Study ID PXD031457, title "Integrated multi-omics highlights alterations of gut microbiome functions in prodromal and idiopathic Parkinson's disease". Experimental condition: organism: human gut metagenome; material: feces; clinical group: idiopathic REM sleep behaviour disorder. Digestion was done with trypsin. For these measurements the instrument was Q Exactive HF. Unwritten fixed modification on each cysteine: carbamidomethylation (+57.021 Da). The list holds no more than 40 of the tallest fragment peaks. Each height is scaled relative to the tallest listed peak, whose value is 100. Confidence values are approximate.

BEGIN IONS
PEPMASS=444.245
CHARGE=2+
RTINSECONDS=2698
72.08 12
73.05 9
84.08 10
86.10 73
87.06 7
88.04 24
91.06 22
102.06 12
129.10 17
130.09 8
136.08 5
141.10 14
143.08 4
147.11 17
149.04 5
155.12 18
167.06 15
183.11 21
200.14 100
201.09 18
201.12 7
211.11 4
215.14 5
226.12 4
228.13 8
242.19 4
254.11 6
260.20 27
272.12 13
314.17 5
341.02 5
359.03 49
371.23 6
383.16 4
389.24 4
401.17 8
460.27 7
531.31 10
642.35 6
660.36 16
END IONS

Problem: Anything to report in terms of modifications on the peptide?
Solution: Yes (deamidation on Q6).

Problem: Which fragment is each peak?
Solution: 147.11: y_1 +K, 260.20: y_2 +L, 389.24: y_3 +Q[Deamidated], 460.27: y_4 +A, 531.31: y_5 +A, 660.36: y_6 +E, 228.13: b_2 +NI, 129.10: y_1-18, 130.09: y_1-17, 242.19: y_2-18, 371.23: y_3-18, 642.35: y_6-18, 211.11: b_2-17, 87.06: a_1, 200.14: a_2, 143.08: internal-AA, 201.09: internal-EA, 254.11: internal-EAA-18, 272.12: internal-EAA, 314.17: internal-IEA, 401.17: internal-EAAQ[Deamidated], 84.08: imm. K-17, 86.10: imm. L/I, 102.06: imm. E

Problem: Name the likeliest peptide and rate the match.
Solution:
  NIEAAQ[Deamidated]LK	near certain, 99%